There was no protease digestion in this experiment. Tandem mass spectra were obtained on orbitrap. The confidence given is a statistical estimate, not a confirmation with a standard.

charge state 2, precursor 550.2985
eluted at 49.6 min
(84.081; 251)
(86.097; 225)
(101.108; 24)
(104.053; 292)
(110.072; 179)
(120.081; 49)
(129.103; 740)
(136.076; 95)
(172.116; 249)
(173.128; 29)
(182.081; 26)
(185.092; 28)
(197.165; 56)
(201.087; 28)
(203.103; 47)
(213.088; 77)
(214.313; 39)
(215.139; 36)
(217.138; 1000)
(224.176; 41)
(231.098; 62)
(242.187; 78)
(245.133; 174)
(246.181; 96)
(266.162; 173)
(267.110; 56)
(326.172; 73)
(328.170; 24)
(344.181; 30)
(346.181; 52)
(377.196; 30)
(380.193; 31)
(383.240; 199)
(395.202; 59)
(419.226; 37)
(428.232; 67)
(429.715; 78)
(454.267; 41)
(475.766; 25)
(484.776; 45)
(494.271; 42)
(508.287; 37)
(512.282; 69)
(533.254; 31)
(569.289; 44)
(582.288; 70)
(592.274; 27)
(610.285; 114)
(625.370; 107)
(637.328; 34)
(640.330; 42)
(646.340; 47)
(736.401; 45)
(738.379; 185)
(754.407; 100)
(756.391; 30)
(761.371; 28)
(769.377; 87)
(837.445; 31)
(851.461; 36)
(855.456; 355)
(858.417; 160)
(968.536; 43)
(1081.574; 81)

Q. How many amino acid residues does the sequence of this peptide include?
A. Residues: 9.

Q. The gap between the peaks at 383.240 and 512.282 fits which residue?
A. The residue mass of glutamate (E) is 129.043, which matches the gap of 129.042.

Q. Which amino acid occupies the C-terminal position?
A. It is valine (V).

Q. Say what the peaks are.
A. Imm-K-17 = 84.08, Imm-L/I = 86.10, Imm-K = 101.11, Imm-M = 104.05, Imm-H = 110.07, internal TE-28 = 203.10, internal TE-18 = 213.09, internal LT = 215.14, a2 = 217.14, internal TE = 231.10, b2 = 245.13, y2 = 246.18, internal HK = 266.16, internal EH = 267.11, internal LTE-18 = 326.17, b3-18 = 328.17, internal LTE = 344.18, b3 = 346.18, internal EHK-18 = 377.20, internal IEH = 380.19, y3 = 383.24, internal EHK = 395.20, y7-18(2+) = 419.23, y7(2+) = 428.23, y8-18(2+) = 475.77, y8(2+) = 484.78, y4-18 = 494.27, internal IEHK = 508.29, y4 = 512.28, y5 = 625.37, y6-18 = 736.40, y6 = 754.41, y7-18 = 837.45, y7 = 855.46, y8 = 968.54

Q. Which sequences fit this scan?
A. MLTEIEHKV
Certainty: very high, 99%

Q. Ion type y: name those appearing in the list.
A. y2, y3, y4, y5, y6, y7 and y8.

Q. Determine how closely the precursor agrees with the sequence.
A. Theory gives m/z 550.2944; the error is then +7.4 ppm.

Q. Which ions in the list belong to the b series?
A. b2 and b3.